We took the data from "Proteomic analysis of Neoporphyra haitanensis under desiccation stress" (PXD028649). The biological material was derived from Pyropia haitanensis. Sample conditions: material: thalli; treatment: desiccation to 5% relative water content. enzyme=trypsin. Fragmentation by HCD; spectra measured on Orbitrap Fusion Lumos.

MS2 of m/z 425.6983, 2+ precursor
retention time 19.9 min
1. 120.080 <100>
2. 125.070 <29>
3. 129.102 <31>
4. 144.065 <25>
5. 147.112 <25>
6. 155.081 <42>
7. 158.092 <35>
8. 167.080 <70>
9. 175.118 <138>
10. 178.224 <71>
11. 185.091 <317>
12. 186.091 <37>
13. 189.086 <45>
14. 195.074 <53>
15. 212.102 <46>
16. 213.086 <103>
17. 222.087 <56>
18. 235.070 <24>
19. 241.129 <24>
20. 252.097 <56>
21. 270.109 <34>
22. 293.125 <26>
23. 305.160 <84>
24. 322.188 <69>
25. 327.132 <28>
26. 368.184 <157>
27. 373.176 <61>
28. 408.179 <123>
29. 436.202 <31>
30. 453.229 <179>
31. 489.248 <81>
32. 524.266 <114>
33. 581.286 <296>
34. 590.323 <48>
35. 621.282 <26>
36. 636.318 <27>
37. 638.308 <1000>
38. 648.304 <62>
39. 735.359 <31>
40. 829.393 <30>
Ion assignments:
* 175.118 = y1
* 322.188 = y2
* 453.229 = y3
* 524.266 = y4
* 581.286 = y5
* 638.308 = y6
* 735.359 = y7
* 368.184 = y7++
* 213.086 = b2
* 270.109 = b3
* 327.132 = b4
* 158.092 = y1-NH3
* 305.160 = y2-NH3
* 436.202 = y3-NH3
* 621.282 = y6-NH3
* 195.074 = b2-H2O
* 252.097 = b3-H2O
* 185.091 = a2
* 155.081 = internal PG
* 212.102 = internal PGG
* 120.080 = imm. F
Suggested sequence: DPGGAMFR (0.99)
PTMs: none
Calculated monoisotopic mass: 849.3803 Da
Precursor error: +2.0 ppm
Intensity explained: 77%
Bond coverage: 7 of 7
From protein: Uncharacterized protein (I4F81_007333, A0ACC3C4A1)
Residues: 251-258
Measured neutral mass: 849.382 Da
Order not fixed by the main ion series: none